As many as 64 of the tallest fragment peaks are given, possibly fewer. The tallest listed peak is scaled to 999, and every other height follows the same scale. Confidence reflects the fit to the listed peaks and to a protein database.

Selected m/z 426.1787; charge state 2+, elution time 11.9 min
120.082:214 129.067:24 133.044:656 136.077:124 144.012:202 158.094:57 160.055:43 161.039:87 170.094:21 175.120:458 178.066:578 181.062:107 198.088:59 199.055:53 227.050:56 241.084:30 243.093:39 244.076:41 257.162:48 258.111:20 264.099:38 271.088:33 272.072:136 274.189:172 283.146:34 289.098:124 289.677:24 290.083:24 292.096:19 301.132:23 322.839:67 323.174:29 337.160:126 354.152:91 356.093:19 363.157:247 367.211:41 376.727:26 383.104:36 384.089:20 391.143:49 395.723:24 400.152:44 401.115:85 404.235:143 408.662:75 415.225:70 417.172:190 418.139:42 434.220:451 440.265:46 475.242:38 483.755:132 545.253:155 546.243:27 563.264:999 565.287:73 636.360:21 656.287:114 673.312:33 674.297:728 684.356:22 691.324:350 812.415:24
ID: C[+57.0215]QEMGAR
ID confidence: low, 60%
Marked peaks: 563.264 is y5 | 674.297 is y6-17 | 133.044 is a1 | 175.120 is y1 | 434.220 is y4 | 691.324 is y6 | 417.172 is parent-18^2 | 545.253 is y5-18 | 272.072 is b2-17 | 337.160 is y6-18^2 | 289.098 is b2 | 401.115 is b3-17 | 158.094 is y1-17 | 418.139 is b3 | 271.088 is b2-18 | 673.312 is y6-18 | 546.243 is y5-17 | 129.067 is int GA | 258.111 is int QE

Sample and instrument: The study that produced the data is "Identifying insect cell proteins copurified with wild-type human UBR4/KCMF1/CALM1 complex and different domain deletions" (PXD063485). Source organism: Trichoplusia ni. Enzyme: trypsin. The measurements used Orbitrap Exploris 480 as the mass spectrometer and HCD for fragmentation.